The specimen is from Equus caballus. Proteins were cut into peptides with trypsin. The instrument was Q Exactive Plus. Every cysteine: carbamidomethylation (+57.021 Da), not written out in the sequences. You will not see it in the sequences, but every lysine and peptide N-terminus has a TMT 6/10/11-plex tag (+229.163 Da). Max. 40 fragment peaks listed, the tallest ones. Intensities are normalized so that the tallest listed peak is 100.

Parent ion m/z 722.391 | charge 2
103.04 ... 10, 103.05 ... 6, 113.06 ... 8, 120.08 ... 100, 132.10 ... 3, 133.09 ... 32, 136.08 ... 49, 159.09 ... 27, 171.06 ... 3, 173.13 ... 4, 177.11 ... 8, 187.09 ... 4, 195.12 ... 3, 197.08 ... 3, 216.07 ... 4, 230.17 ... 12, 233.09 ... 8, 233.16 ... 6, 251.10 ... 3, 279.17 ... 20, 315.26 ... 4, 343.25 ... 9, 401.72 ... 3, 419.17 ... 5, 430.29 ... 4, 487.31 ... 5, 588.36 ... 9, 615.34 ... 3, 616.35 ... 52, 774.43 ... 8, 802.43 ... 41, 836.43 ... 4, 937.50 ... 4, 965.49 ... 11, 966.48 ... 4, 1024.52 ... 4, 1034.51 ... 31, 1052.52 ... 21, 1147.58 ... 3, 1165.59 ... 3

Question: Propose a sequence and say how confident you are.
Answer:
1) ISGEWYSIFL: 99%

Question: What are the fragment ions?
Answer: 132.10 -> y1 | 279.17 -> y2 | 343.25 -> b1 | 430.29 -> b2 | 487.31 -> b3 | 616.35 -> b4 | 802.43 -> b5 | 965.49 -> b6 | 1052.52 -> b7 | 1034.51 -> b7-H2O | 315.26 -> a1 | 588.36 -> a4 | 774.43 -> a5 | 937.50 -> a6 | 233.09 -> YS-H2O internal | 251.10 -> YS internal | 120.08 -> Imm-F | 136.08 -> Imm-Y | 159.09 -> Imm-W | 230.17 -> tag ion

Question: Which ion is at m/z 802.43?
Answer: At m/z 802.43 the ion is b5, which denotes the first 5 residues (ISGEW), charge 1+.

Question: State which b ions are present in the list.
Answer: b1, b2, b3, b4, b5, b6 and b7.

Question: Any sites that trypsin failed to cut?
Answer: No site was missed.